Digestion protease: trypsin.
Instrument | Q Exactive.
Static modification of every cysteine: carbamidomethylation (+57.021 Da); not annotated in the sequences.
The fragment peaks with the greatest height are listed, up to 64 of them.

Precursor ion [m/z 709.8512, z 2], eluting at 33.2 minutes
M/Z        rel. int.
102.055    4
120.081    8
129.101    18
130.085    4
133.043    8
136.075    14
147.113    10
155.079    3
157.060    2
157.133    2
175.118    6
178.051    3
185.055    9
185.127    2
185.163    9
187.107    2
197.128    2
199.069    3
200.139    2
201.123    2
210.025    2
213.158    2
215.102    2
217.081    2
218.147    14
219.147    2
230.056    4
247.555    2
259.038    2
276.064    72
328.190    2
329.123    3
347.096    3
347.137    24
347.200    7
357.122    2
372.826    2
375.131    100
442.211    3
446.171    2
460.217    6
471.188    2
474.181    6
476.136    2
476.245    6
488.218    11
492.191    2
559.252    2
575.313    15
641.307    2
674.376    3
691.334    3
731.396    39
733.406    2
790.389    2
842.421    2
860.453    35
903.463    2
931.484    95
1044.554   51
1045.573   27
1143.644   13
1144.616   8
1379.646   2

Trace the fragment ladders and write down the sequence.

Precursor m/z = 709.8512, charge = 2+, neutral mass = 1417.688 Da.

y ions read from the C-terminal end; the starting point is water plus a proton (19.018):
y1 175.118: +156.100 = R
y3 347.200: +172.082 = a gap that could be A + T
y4 476.245: +129.045 = E
y5 575.313: +99.068 = V
y6 674.376: +99.063 = V
y7 731.396: +57.020 = G
y8 860.453: +129.057 = E
y9 931.484: +71.031 = A
y10 1044.554: +113.070 = L/I
Last y ion to whole peptide (MH+): 374.14 = residues not identified by this step

Series: b; read from: N-terminus; start: a proton (1.007):
b2 276.064: +275.057 = a gap that could be C(+57.02) + D
b3 375.131: +99.067 = V
b4 488.218: +113.087 = L/I
b5 559.252: +71.034 = A

What the steps support is {275.057}VLAEGVVE{172.082}R; they leave the rest open. Leu and Ile weigh the same, so both are written L.

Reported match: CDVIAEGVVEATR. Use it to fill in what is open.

275.057 Da is C[Carbamidomethyl]D, whose residues add up to 275.058.
172.082 Da is AT, whose residues add up to 172.085.
Total: 1417.687 Da calculated, 1417.688 Da from the precursor.

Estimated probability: 0.99
Peak identities: b3 at 375.131; y9 at 931.484; b2 at 276.064; y10 at 1044.554; y7 at 731.396; y8 at 860.453; a3 at 347.137; y5 at 575.313; y11 at 1143.644; b4 at 488.218; int. VI-CO at 185.163; a1 at 133.043; y3 at 347.200; y4 at 476.245; y1 at 175.118; E immonium at 102.055; y6 at 674.376; int. VI at 213.158; b3-H2O at 357.122; int. IA at 185.127; int. DV at 215.102; int. DV-CO at 187.107; y8-H2O at 842.421; b5 at 559.252; int. IA-CO at 157.133